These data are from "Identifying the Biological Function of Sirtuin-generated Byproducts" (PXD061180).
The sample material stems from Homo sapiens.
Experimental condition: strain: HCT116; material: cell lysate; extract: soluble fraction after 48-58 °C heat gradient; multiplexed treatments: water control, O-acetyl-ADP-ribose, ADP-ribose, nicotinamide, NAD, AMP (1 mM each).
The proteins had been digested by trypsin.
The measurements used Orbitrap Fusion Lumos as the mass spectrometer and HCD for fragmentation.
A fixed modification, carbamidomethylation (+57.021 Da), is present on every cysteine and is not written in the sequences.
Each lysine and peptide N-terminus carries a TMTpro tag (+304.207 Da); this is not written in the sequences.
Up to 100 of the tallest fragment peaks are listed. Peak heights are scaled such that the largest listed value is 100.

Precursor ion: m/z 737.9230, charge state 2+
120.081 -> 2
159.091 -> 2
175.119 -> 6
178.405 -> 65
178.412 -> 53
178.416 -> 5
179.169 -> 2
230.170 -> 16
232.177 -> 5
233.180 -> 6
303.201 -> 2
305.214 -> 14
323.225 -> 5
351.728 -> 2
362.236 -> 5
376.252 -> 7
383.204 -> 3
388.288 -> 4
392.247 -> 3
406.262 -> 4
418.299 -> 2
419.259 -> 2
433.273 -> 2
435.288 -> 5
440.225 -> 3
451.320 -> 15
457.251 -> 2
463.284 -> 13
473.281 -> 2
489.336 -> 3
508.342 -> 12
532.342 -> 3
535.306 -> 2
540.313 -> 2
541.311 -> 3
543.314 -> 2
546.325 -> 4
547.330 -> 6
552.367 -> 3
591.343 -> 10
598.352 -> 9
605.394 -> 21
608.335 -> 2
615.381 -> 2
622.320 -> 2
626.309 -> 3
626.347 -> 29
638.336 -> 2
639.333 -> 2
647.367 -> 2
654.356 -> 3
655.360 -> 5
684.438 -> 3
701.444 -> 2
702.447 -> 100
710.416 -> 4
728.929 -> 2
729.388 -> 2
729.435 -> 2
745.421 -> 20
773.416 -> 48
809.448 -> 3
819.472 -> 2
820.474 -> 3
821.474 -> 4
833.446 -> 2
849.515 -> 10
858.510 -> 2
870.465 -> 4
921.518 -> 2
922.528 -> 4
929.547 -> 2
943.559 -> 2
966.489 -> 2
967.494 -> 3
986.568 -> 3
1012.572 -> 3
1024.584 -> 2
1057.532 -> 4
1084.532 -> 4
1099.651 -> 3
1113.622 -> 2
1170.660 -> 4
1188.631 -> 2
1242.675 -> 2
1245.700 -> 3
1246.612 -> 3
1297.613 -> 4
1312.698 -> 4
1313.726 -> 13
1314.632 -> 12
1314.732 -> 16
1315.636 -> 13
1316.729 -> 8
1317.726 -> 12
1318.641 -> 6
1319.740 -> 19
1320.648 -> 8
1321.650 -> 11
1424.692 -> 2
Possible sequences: {"GTYFPPGK": "90%"}
PTMs: only the fixed ones
Molecular formula: C58[13C]14H109N11[15N]4O17
Calculated mass: 1473.8477 Da
Explained intensity: 41%
Bond coverage: 7 of 7
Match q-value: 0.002
Taxon: Homo sapiens
Residues whose order the peaks leave open: none
Peaks accounted for: y1 (451.320), y2 (508.342), y3 (605.394), y4 (702.447), y4++ (351.728), y5 (849.515), y6 (1012.572), y7 (1113.622), b1 (362.236), b2 (463.284), b3 (626.347), b4 (773.416), b5 (870.465), y4-H2O (684.438), b3-H2O (608.335), a2 (435.288), a3 (598.352), a4 (745.421), parent-H2O++ (728.929), imm. F (120.081), tag ion (305.214), parent-H2O++ M+1 (729.435)